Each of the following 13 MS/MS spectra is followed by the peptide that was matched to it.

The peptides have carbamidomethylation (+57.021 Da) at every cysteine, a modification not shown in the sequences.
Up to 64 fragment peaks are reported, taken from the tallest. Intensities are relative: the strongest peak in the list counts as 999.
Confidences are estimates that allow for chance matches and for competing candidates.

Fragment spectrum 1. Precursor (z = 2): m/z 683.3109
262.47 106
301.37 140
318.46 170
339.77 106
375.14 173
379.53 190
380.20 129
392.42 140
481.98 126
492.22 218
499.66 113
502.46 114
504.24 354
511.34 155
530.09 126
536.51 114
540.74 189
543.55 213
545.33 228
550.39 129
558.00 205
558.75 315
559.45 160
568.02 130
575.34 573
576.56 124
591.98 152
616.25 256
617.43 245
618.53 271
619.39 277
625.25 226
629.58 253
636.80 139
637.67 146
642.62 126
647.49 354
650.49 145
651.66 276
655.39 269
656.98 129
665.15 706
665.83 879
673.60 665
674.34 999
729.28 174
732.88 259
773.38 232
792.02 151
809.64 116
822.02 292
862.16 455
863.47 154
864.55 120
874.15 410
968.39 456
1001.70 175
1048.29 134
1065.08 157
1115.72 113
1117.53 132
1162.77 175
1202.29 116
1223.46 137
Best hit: YSFFM(ox)VAEGNGK
Probability: 99%
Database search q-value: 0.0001
Precursor neutral mass: 1364.607 Da
Order taken from the database: Y1-S2, M5-V6, N10-K12
Marked peaks: 375.14 y4, 380.20 b3-18, 504.24 y5, 545.33 b4, 558.75 y10^2, 575.34 y6, 773.38 b6-18, 862.16 b7, 968.39 y9, 1048.29 b9

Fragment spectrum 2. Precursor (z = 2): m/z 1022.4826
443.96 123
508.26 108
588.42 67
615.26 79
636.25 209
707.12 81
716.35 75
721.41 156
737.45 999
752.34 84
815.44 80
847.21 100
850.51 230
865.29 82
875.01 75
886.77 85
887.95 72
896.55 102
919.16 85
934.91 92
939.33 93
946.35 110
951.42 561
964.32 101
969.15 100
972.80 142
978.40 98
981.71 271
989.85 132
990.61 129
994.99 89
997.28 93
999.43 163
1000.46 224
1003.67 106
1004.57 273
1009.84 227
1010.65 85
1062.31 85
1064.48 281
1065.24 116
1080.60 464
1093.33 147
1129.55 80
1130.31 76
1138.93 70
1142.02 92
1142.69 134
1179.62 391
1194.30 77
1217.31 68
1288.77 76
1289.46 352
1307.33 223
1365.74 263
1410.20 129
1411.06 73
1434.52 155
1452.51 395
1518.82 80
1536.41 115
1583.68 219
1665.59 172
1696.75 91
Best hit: M(ox)SLIMSWVETITQEM(ox)GR
Probability: 95%
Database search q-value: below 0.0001
Precursor neutral mass: 2042.951 Da
Order taken from the database: M1-L3, M15-R17
Marked peaks: 508.26 y4, 636.25 y5, 737.45 y6, 847.21 b7-18, 850.51 y7, 865.29 b7, 946.35 b8-18, 951.42 y8, 964.32 b8, 1080.60 y9, 1093.33 b9, 1179.62 y10, 1194.30 b10, 1289.46 b11-18, 1365.74 y11, 1452.51 y12, 1518.82 b13-18, 1583.68 y13, 1665.59 b14, 1696.75 y14

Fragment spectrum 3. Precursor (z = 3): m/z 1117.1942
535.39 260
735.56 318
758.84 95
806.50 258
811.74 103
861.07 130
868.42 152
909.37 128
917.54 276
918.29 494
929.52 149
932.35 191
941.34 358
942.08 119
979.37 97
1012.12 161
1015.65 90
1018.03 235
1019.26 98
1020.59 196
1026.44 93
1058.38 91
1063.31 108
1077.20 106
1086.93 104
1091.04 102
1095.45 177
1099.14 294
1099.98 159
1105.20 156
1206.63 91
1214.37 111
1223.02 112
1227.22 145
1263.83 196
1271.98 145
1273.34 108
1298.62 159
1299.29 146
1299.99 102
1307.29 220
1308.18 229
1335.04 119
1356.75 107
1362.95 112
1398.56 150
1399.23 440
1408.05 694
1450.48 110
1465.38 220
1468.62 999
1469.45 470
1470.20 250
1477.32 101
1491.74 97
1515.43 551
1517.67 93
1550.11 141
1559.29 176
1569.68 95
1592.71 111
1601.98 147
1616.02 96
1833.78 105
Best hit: LADLPAGAIASHEFVNEVGCYDDVASIDWSK
Probability: 90%
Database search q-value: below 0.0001
Precursor neutral mass: 3348.561 Da
Order taken from the database: L1-G7, A8-F14, N16-E17, G19-C20, Y21-D22, S26-I27, D28-K31
Marked peaks: 535.39 y4, 735.56 y6, 806.50 y7, 868.42 b17^2, 918.29 b18^2, 929.52 y16^2, 979.37 y17^2, 1020.59 y9, 1026.44 b20^2, 1099.14 b21-18^2, 1214.37 b23-18^2, 1223.02 b23^2, 1263.83 b24-18^2, 1298.62 y11, 1299.29 b25-18^2, 1308.18 b25^2, 1356.75 y24^2, 1399.23 b27-18^2, 1408.05 b27^2, 1515.43 y13

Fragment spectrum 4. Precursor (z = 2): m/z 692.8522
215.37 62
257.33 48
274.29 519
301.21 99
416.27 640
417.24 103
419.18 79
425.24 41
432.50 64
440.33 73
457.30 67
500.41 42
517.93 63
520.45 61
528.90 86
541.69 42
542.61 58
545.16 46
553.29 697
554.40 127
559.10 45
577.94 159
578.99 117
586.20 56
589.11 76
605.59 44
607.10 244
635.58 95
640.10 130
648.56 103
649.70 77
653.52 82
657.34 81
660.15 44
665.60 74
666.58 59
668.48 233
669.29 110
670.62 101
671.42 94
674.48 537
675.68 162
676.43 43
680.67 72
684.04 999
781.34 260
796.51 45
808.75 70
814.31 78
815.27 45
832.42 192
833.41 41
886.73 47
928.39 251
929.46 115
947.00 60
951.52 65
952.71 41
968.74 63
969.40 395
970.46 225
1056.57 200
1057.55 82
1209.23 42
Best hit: ATGVQFLDHPSGR
Probability: 99%
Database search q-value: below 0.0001
Precursor neutral mass: 1383.690 Da
Order taken from the database: G3-V4, P10-R13
Marked peaks: 301.21 a4 or y3-18, 416.27 y4, 417.24 y4 M+1, 440.33 b5-17, 457.30 b5, 528.90 y9^2, 553.29 y5, 554.40 y5 M+1, 586.20 b6-18, 607.10 y11^2, 648.56 y12-18^2, 657.34 y12^2, 668.48 y6, 669.29 y6 M+1, 684.04 precursor-18^2, 781.34 y7, 814.31 b8-18, 832.42 b8, 833.41 b8 M+1, 928.39 y8, 929.46 y8 M+1, 951.52 b9-18, 952.71 b9-18 M+1, 969.40 b9, 970.46 b9 M+1, 1056.57 y9, 1057.55 y9 M+1

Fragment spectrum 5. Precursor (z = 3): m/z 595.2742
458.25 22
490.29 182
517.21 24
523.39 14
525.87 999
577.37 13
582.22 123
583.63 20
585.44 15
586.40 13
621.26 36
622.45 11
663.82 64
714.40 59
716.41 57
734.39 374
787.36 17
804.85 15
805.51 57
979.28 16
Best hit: GSVITYIAPCNGDCTR
Probability: 90%
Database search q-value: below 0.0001
Precursor neutral mass: 1782.801 Da
Order taken from the database: G1-I4, P9-R16
Marked peaks: 458.25 b5, 490.29 y8^2, 525.87 y9^2, 582.22 y10^2, 621.26 b6, 622.45 b6 M+1, 663.82 y11^2, 714.40 y12^2, 716.41 b7-18, 734.39 b7

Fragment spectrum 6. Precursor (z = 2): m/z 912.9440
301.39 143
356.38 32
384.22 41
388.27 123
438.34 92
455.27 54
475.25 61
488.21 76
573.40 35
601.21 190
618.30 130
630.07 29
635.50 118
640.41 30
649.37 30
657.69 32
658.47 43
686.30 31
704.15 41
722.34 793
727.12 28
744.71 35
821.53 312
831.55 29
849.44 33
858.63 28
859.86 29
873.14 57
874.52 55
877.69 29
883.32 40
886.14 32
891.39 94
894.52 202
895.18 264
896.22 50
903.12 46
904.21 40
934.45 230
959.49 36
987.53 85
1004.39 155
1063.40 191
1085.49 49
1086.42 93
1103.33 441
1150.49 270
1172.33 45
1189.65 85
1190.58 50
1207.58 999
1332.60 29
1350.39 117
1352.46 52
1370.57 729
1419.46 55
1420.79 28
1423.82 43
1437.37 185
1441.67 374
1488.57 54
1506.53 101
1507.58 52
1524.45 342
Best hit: LGNVAYGSEIVSCSSPGK
Probability: 99%
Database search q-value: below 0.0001
Precursor neutral mass: 1823.873 Da
Order taken from the database: L1-V4, P16-K18
Marked peaks: 301.39 y3, 356.38 a4, 384.22 b4, 388.27 y4, 438.34 b5-17, 455.27 b5, 475.25 y5, 601.21 b6-17, 618.30 b6, 635.50 y6, 658.47 b7-17, 704.15 y7-18, 722.34 y7, 821.53 y8, 874.52 b9-17, 891.39 b9, 934.45 y9, 987.53 b10-17, 1004.39 b10, 1063.40 y10, 1085.49 b11-18, 1086.42 b11-17, 1103.33 b11, 1150.49 y11, 1189.65 y12-18, 1207.58 y12, 1332.60 b13-18, 1350.39 b13, 1352.46 y13-18, 1370.57 y13, 1420.79 b14-17, 1441.67 y14, 1506.53 b15-18, 1524.45 b15

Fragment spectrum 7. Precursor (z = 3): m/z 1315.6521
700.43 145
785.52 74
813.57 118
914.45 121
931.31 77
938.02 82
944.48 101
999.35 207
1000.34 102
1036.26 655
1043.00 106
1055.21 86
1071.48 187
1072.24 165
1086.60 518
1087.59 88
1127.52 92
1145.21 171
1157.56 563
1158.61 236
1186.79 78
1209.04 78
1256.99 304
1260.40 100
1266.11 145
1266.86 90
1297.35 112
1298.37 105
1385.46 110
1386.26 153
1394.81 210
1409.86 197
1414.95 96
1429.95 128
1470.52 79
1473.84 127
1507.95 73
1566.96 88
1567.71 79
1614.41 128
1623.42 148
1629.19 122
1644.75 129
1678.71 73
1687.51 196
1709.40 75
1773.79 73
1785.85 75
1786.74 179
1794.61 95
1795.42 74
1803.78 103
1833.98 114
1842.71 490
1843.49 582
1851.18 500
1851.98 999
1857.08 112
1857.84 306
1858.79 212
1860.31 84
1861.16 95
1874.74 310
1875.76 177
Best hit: QASEICGGKPVWLTEFAPLSEDDSAVASWIQTNIPK
Probability: 99%
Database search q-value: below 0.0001
Precursor neutral mass: 3943.934 Da
Order taken from the database: Q1-C6, G7-K9, P10-V11, W12-L13, T14-E15, P18-L19, S24-V26, T32-I34, P35-K36
Marked peaks: 700.43 y6, 813.57 y7, 914.45 b9-17, 931.31 b9, 938.02 b17^2, 999.35 y8, 1000.34 y8 M+1, 1036.26 y19^2, 1043.00 b19^2, 1071.48 y20^2, 1086.60 y9, 1087.59 y9 M+1, 1127.52 b11, 1145.21 y21^2, 1157.56 y10, 1158.61 y10 M+1, 1209.04 b22^2, 1256.99 b23-18^2 or y11, 1260.40 y23^2, 1266.11 b23^2, 1394.81 b26^2, 1409.86 y25^2, 1414.95 y13, 1473.84 b28^2, 1507.95 y27^2, 1566.96 b29^2, 1614.41 b30-18^2, 1623.42 b30^2, 1629.19 y30^2, 1644.75 y15, 1687.51 b31^2, 1773.79 y16, 1803.78 b16, 1851.18 b34^2, 1857.84 b17-17, 1858.79 b17-17 M+1, 1874.74 b17, 1875.76 b17 M+1

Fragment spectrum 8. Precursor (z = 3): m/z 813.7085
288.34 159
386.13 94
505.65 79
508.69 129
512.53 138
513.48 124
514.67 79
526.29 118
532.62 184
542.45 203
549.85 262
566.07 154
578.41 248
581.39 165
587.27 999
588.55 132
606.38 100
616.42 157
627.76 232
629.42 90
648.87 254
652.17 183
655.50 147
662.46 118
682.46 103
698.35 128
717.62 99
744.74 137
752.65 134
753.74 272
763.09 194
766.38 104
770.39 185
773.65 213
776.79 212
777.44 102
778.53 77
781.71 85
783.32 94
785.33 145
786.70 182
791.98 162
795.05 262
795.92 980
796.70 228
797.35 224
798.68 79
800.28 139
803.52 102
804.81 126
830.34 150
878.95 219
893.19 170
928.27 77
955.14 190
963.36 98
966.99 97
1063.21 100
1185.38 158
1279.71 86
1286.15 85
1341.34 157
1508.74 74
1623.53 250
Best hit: GFFGVFDGDGADVGPGGAPGSDAIEK
Probability: 90%
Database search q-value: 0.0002
Precursor neutral mass: 2438.104 Da
Order taken from the database: G1-F6, G8-D12, P15-G17, P19-S21, D22-K26
Marked peaks: 288.34 y5^2, 549.85 y12^2, 578.41 y13^2, 627.76 y14^2, 655.50 b6, 662.46 y6 or b14-18^2, 770.39 b7, 776.79 b17^2, 803.52 b18-18^2, 893.19 y20^2, 1185.38 b12, 1623.53 b18

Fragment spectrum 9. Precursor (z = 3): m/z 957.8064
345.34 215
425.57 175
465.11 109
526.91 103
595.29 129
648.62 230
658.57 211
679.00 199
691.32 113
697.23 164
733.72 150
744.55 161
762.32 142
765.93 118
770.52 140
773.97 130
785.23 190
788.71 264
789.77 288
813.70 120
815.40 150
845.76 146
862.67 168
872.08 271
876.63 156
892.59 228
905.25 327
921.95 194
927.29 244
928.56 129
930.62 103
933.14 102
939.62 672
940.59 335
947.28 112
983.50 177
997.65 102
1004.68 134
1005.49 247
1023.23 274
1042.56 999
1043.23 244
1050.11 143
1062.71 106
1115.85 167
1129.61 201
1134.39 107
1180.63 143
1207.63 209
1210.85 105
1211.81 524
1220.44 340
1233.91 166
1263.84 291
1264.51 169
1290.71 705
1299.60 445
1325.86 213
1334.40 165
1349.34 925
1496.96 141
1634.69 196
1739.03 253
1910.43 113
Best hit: GTVVTDGGTPPFPNGIDIAEAEDSVSAVR
Probability: 90%
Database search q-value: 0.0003
Precursor neutral mass: 2870.397 Da
Order taken from the database: G1-T5, D6-T9, P10-F12, P13-D17, E20-A21, D23-V25
Marked peaks: 345.34 y3, 733.72 y7, 770.52 b9-18, 813.70 b17^2, 862.67 y8, 872.08 y17^2, 905.25 b19^2, 1005.49 b21^2, 1042.56 y20^2, 1062.71 y10, 1129.61 b12, 1207.63 y24^2, 1211.81 b25-18^2, 1220.44 b25^2, 1264.51 b26^2, 1290.71 b27-18^2, 1299.60 b27^2, 1349.34 b28^2, 1739.03 b18

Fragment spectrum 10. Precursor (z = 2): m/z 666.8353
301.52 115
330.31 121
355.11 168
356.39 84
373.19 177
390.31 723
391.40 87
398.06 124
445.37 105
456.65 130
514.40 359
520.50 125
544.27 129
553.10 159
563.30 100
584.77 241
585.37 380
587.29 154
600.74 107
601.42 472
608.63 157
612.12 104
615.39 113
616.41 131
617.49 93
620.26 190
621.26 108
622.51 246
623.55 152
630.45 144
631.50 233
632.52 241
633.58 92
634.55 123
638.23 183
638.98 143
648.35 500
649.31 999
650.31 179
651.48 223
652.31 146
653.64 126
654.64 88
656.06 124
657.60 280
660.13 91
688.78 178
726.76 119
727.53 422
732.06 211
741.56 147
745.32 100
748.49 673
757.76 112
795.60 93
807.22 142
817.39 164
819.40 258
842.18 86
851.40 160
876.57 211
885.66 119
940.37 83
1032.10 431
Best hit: (pyro)-QTMLGAFSGGVGPK
Probability: 90%
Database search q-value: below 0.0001
Precursor neutral mass: 1331.656 Da
Order taken from the database: Q1-A6, S8-K14
Marked peaks: 301.52 y7^2 or y3, 514.40 y6 or b5, 585.37 b6, 601.42 y7, 748.49 y8, 819.40 b8 or y9, 876.57 y10 or b9

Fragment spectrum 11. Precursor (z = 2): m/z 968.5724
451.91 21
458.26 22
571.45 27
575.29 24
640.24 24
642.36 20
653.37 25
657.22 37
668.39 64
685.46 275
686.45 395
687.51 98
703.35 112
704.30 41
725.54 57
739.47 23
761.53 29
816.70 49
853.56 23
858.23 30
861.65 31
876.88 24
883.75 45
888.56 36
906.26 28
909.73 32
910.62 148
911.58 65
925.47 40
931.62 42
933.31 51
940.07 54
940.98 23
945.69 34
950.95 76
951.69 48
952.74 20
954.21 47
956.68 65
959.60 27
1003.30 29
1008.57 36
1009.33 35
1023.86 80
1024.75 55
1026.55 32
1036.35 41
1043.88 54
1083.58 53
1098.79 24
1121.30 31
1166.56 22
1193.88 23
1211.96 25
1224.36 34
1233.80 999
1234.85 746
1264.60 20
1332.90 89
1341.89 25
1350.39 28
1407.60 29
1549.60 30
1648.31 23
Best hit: AGLFNTVPIIGQPVAAVLR
Probability: 99%
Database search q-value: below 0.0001
Precursor neutral mass: 1935.130 Da
Order taken from the database: G2-T6, P8-I9, P13-A15, A16-R19
Marked peaks: 458.26 y4, 685.46 b7-18, 686.45 b7-17, 687.51 b7-17 M+1, 703.35 b7, 704.30 b7 M+1, 725.54 y7, 853.56 y8, 910.62 y9, 911.58 y9 M+1, 933.31 y18^2, 959.60 precursor-18^2, 1008.57 b10-18, 1023.86 y10, 1024.75 y10 M+1, 1026.55 b10, 1083.58 b11, 1233.80 y12, 1234.85 y12 M+1, 1332.90 y13

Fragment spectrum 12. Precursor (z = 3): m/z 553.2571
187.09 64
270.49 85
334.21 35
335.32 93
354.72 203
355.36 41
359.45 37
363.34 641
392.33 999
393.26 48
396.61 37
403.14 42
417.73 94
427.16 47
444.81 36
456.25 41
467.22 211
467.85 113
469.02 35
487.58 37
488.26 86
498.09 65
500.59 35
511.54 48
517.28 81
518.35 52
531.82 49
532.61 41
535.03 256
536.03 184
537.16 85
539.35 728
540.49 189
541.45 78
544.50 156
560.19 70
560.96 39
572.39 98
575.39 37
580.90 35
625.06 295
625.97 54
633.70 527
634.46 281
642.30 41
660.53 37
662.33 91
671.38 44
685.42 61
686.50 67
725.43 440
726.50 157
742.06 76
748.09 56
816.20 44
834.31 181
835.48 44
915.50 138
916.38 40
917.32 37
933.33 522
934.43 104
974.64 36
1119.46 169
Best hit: QPAFAGDFVWFGCR
Probability: 90%
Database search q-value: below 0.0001
Precursor neutral mass: 1656.749 Da
Order taken from the database: Q1-F8, C13-R14
Marked peaks: 270.49 y4^2, 335.32 y2, 363.34 y5^2, 392.33 y3, 393.26 y3 M+1, 417.73 b8^2, 467.22 b9^2, 535.03 y8-18^2, 539.35 y4, 540.49 y4 M+1, 572.39 b6 or y9^2, 625.06 b11-18^2, 633.70 b11^2, 662.33 b12^2, 725.43 y5, 726.50 y5 M+1, 834.31 b8, 835.48 b8 M+1, 915.50 b9-18, 916.38 b9-18 M+1, 933.33 b9, 934.43 b9 M+1, 1119.46 b10

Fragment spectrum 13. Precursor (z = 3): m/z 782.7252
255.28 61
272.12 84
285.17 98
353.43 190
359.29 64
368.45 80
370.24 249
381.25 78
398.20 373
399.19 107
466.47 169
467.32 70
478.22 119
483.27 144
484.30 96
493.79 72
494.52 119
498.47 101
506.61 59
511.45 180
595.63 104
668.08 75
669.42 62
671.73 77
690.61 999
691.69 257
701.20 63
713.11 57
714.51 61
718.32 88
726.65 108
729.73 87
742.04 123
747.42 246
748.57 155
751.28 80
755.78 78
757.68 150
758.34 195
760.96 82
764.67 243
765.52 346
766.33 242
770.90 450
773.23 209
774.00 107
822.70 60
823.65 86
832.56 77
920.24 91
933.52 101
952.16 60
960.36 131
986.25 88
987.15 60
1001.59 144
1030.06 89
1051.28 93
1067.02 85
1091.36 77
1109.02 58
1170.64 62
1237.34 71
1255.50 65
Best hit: QVVVQDATWDLSATPNDPYVK
Probability: 90%
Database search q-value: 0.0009
Precursor neutral mass: 2345.154 Da
Order taken from the database: Q1-D6, A7-L11, N16-K21
Marked peaks: 368.45 y6^2, 398.20 a4, 669.42 b6, 671.73 b12^2, 718.32 y6-17, 758.34 b14^2, 832.56 y7, 933.52 y8, 952.16 y17-18^2, 1001.59 y18-18^2, 1051.28 b19^2 or y19-18^2, 1255.50 b11

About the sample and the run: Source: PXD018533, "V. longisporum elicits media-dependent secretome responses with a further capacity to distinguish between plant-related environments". The sample originates from Verticillium longisporum. Sample details: strain: Vl43; material: culture supernatant (exoproteome); medium: simulated xylem medium; time: 4 days in test medium after 4 days pre-culture. Enzyme: trypsin. Acquisition: CID on LTQ Orbitrap Velos. Low-resolution MS/MS; allow 0.5 m/z on fragment masses.